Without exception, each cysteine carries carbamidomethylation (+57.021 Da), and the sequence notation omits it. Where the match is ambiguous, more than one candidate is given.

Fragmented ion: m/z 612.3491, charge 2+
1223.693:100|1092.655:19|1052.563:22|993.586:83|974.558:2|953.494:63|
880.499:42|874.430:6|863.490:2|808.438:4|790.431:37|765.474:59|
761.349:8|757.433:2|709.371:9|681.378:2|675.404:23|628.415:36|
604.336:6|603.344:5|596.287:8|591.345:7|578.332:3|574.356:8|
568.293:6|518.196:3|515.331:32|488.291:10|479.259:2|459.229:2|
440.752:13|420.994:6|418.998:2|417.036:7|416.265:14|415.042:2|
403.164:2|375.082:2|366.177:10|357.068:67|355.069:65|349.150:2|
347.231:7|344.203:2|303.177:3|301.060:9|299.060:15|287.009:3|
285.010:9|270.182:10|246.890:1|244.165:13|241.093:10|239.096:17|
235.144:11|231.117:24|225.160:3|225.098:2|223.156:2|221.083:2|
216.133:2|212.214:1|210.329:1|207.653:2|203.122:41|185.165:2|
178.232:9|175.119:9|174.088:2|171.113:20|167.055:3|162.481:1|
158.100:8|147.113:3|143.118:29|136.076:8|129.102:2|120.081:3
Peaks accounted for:
| m/z | ion |
|---|---|
| 175.119 | y1 +R |
| 303.177 | y2 +Q |
| 416.265 | y3 +I |
| 515.331 | y4 +V |
| 628.415 | y5 +L |
| 765.474 | y6 +H |
| 880.499 | y7 +D |
| 440.752 | y7(2+) |
| 993.586 | y8 +L |
| 1092.655 | y9 +V |
| 231.117 | b2 +MV |
| 344.203 | b3 +L |
| 459.229 | b4 +D |
| 596.287 | b5 +H |
| 709.371 | b6 +L |
| 808.438 | b7 +V |
| 488.291 | y8-18(2+) |
| 790.431 | b7-18 |
| 203.122 | a2 |
| 568.293 | a5 |
| 681.378 | a6 |
| 603.344 | precursor-18(2+) |
| 1223.693 | precursor |
| 366.177 | int. LDH |
| 479.259 | int. LDHL |
Top hit: MVLDHLVIQR
Conf.: 99%
Formula: C54H94N16O14S; Monoisotopic mass: 1222.6856 Da; Share of listed intensity explained: 52%; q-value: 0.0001

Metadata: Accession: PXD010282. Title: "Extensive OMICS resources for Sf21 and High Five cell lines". Organisms in this study: Spodoptera frugiperda and Trichoplusia ni. Sample conditions: strain: High Five; material: cells; extract: tryptic peptides, high pH reversed-phase prefractionated; method: MaxQuant Andromeda peak list, HCD FTMS. Proteolysis: trypsin. Fragment m/z values are singly charged equivalents where a charge could be assigned, and as recorded otherwise.